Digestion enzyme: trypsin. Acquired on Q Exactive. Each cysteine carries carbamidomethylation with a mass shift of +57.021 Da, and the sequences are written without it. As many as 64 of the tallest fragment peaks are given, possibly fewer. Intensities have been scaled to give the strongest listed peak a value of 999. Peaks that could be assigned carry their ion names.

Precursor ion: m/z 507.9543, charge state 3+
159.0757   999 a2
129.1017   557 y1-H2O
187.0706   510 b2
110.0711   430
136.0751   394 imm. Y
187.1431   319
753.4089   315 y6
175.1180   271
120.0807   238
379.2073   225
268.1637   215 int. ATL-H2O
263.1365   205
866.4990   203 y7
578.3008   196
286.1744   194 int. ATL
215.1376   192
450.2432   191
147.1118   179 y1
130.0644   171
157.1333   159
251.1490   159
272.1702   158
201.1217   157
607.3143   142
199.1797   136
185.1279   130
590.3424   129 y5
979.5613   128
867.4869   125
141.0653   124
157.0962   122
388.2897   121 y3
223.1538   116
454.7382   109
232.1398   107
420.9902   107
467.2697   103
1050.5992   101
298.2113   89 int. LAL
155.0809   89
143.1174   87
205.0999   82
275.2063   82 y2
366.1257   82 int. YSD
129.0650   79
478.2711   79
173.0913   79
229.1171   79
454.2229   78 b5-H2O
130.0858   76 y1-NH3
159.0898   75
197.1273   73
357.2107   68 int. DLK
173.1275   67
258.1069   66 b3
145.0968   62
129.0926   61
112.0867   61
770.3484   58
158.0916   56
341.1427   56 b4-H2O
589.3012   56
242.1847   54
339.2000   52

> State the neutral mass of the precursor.
With 1.00728 as the proton mass, (m/z − 1.00728) × 3 = 1520.841 Da.

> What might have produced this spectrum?
- DAATLALLYSDLKK, probability 99%